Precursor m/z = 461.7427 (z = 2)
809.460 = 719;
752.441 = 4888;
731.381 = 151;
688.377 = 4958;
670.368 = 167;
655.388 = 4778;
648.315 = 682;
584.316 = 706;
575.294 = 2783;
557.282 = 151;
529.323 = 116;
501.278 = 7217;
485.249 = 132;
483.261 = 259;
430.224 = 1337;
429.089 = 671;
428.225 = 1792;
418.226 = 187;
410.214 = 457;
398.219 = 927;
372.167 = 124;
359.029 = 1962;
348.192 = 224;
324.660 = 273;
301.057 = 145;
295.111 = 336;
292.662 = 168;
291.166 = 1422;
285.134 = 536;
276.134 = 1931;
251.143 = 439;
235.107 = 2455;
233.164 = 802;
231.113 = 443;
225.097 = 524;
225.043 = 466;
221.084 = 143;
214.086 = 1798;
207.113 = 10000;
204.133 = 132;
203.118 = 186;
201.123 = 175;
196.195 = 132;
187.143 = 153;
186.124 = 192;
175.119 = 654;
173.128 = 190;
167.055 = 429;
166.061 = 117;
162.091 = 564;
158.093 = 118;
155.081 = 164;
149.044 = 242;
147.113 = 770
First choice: SFLFHSGK [99%]
Modifications: none | Chemical formula: C44H63N11O11 | Intensity explained: 45% | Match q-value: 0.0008 | Protein: Transcriptional activator plp-1 (plp-1, Q94230) | Position in protein: 174-181 | Precursor neutral mass: 921.471 Da
Ions assigned:
ion	m/z
a(2)	207.113
y(6)	688.377
y(5)	575.294
b(2)	235.107
y(4)	428.225
y(3)	291.166
int. LFH	398.219
y(1)	147.113
int. FH	285.134
int. HS	225.097
y(4)-H2O	410.214
b(3)	348.192
y(2)-H2O	186.124
y(7)^2+	418.226
y(6)-H2O	670.368
y(5)-H2O	557.282
y(2)	204.133
int. LFHS	485.249
int. FHS	372.167

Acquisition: In terms of species, the sample is from Caenorhabditis elegans. Protein digestion was performed with trypsin. The data come from Q Exactive. Charge deconvolution was applied to those fragments whose charge was readable.